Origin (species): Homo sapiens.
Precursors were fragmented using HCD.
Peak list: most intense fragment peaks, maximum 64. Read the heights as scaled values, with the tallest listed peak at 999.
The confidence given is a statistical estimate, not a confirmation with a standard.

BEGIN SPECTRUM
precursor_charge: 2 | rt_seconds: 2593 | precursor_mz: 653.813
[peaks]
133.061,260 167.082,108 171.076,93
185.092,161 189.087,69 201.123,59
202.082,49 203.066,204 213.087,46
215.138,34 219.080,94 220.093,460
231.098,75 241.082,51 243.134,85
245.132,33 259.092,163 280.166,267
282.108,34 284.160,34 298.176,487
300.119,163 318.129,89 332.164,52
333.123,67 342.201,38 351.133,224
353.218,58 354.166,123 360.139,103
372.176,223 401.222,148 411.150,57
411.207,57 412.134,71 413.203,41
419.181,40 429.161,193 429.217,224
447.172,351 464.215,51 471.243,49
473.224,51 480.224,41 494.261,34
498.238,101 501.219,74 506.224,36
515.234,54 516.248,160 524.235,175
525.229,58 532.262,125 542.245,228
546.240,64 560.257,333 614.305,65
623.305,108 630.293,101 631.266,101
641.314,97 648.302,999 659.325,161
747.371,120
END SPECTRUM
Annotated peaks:
y1 +N 133.061
y2 +S 220.093
y3 +M 351.133
y4 +I 464.215
y6 +PS 648.302
y7 +V 747.371
b2 +ST 189.087
b3 +E 318.129
b4 +E 447.172
b5 +L 560.257
b6 +V 659.325
y2-H2O 202.082
y2-NH3 203.066
y3-H2O 333.123
y6-H2O 630.293
b2-H2O 171.076
b3-H2O 300.119
b4-H2O 429.161
b5-H2O 542.245
b6-H2O 641.314
a5 532.262
int. PS-H2O 167.082
int. PS 185.092
int. SI 201.123
int. TE-H2O 213.087
int. EL-CO 215.138
int. MS 219.080
int. TE 231.098
int. EE-H2O 241.082
int. EL 243.134
int. IM 245.132
int. EE 259.092
int. PSI-H2O 280.166
int. VPS 284.160
int. PSI 298.176
int. SIM 332.164
int. ELV 342.201
int. EEL-H2O 354.166
int. TEE 360.139
int. EEL 372.176
int. PSIM 429.217
int. EELV 471.243
int. TEEL 473.224
int. PSIMS 516.248
Peptide candidates: {"STEELVPSIMSN": "99%"}
Molecular formula: C54H91N13O22S | Calculated monoisotopic mass: 1305.6122 Da | Share of listed intensity explained: 84% | Protein: 5'-nucleotidase domain-containing protein 3 (NT5DC3, Q86UY8) | Residues: 67-78 | Residues the ladder does not order: S1-T2, P7-S8